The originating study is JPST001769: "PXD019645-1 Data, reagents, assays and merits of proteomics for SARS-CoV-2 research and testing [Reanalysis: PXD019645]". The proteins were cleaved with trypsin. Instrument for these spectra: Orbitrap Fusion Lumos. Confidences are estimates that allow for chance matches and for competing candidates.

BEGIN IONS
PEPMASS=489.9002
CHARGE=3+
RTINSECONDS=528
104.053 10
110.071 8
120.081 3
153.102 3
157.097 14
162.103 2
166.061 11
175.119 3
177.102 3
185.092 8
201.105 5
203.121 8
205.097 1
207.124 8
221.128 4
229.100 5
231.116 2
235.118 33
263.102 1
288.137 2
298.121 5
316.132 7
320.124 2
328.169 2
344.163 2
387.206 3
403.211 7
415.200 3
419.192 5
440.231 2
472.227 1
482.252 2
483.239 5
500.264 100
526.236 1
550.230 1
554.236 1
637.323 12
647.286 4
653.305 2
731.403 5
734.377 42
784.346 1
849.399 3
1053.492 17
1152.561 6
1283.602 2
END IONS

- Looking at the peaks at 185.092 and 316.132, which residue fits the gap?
  The gap amounts to 131.040; the matching residue is methionine (M) at residue mass 131.040.

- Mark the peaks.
  175.119 y_1 +R, 403.211 y_3 +PM, 500.264 y_4 +P, 637.323 y_5 +H, 734.377 y_6 +P, 849.399 y_7 +D, 1053.492 y_9 +GF, 1152.561 y_10 +V, 1283.602 y_11 +M, 185.092 b_2 +SP, 316.132 b_3 +M, 415.200 b_4 +V, 647.286 b_12²⁺, 482.252 y_4-H2O, 483.239 y_4-NH3, 298.121 b_3-H2O, 157.097 a_2, 288.137 a_3, 387.206 a_4, 177.102 int GF-CO, 201.105 int PM-CO, 203.121 int MV-CO, 205.097 int GF, 207.124 int PH-CO, 229.100 int PM, 231.116 int MV, 235.118 int PH, 263.102 int FD, 320.124 int GFD, 328.169 int PMV, 419.192 int VGFD, 104.053 imm M, 110.071 imm H, 120.081 imm F

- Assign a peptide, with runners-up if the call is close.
  SPMVGFDPHPPMR, probability 0.99

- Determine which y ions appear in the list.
  y1, y3, y4, y5, y6, y7, y9, y10 and y11.